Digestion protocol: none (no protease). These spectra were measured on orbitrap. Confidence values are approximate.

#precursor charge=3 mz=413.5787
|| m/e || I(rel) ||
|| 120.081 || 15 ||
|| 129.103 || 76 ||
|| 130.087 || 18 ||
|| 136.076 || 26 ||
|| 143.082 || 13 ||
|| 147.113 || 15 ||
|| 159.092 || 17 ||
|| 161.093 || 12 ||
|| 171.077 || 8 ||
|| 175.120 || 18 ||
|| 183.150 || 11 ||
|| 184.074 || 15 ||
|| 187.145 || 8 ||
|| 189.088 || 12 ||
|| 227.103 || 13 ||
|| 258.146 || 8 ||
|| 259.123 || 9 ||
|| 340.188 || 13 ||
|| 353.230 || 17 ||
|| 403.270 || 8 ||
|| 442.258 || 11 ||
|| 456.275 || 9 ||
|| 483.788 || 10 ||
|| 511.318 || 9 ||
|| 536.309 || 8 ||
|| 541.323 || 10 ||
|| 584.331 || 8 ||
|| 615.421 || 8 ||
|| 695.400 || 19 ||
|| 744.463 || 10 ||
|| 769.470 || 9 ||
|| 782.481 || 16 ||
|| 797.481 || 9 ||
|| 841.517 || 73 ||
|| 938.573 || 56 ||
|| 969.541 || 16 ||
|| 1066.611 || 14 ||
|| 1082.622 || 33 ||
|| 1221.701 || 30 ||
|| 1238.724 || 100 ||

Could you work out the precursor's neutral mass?
Evaluating 3 × (m/z − 1.00728) gives 1237.714 Da.

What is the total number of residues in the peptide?
10 amino acid residues.

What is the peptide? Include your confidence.
RLWAGPRVQR (very strong)

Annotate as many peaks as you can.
[(175.120, "y1 +R"), (969.541, "y8"), (1082.622, "y9 +L"), (456.275, "b3 +RLW"), (584.331, "b5 +AG"), (541.323, "y4-NH3"), (695.400, "y6-NH3"), (1238.724, "parent"), (159.092, "immonium W")]

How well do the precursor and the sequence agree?
With a calculated m/z of 413.5791, the error comes to -1.1 ppm.

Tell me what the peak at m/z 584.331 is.
That peak, m/z 584.331, is b5: the first 5 residues (RLWAG), charge 1+.

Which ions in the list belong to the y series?
y1, y8 and y9.